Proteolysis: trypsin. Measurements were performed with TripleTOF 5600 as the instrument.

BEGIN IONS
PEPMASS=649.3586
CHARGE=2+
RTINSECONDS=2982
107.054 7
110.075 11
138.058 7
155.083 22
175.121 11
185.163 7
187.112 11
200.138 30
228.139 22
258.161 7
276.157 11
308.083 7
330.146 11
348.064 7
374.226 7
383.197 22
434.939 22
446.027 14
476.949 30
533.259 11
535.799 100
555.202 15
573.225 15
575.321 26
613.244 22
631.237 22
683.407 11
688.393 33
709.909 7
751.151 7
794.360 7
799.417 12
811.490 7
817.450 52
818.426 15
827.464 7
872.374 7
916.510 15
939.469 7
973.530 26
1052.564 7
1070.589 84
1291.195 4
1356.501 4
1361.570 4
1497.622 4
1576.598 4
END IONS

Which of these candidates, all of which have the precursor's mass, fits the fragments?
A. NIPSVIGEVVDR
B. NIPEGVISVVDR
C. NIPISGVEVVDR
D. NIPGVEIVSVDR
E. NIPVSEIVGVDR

Choice D, NIPGVEIVSVDR.

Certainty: near certain
Peak identities: 155.083 = internal PG; 175.121 = y1; 200.138 = a2; 228.139 = b2; 383.197 = internal PGVE; 535.799 = y10^2; 575.321 = y5; 688.393 = y6; 799.417 = y7-H2O; 817.450 = y7; 916.510 = y8; 973.530 = y9; 1052.564 = y10-H2O; 1070.589 = y10